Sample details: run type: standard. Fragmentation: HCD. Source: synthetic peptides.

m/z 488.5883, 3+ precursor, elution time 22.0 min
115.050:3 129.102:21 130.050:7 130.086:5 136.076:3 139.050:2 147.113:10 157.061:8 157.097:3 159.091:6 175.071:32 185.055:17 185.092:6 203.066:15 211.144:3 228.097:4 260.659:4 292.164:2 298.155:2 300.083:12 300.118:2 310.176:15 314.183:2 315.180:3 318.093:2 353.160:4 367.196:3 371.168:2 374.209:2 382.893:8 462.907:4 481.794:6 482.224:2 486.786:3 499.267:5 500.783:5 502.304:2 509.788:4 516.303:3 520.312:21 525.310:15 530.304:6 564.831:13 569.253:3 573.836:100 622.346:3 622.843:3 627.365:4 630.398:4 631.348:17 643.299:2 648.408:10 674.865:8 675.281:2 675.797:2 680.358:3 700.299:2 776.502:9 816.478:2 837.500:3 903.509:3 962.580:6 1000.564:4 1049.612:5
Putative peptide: DSDPSWKKPIYK
ID confidence: 99%
Other contenders: none
PTMs: none
Chemical formula: C68H102N16O20
Intensity explained: 83%
Bond coverage: 10 of 11
Measured neutral mass: 1462.743 Da
Matched peaks: y1 +K (147.113), y2 +Y (310.176), y4 +PI (520.312), y4++ (260.659), y5 +K (648.408), y6 +K (776.502), y7 +W (962.580), y7++ (481.794), y8 +S (1049.612), y8++ (525.310), y9++ +P (573.836), y9+++ (382.893), y10++ +D (631.348), y11++ +S (674.865), b2 +DS (203.066), b3 +D (318.093), y1-H2O (129.102), y1-NH3 (130.086), y2-H2O (292.164), y4-H2O (502.304), y8-H2O++ (516.303), y9-H2O++ (564.831), y10-H2O++ (622.346), b2-H2O (185.055), b3-H2O (300.083), a2 (175.071), int(PS-CO) (157.097), int(PS) (185.092), int(PI) (211.144), int(SDP) (300.118), int(WK) (315.180), int(PSW-H2O) (353.160), int(PSW) (371.168), int(PIY) (374.209), int(PSWK) (499.267), int(SWKK) (530.304), immonium Y (136.076), immonium W (159.091), y10-H2O++ isotope (622.843)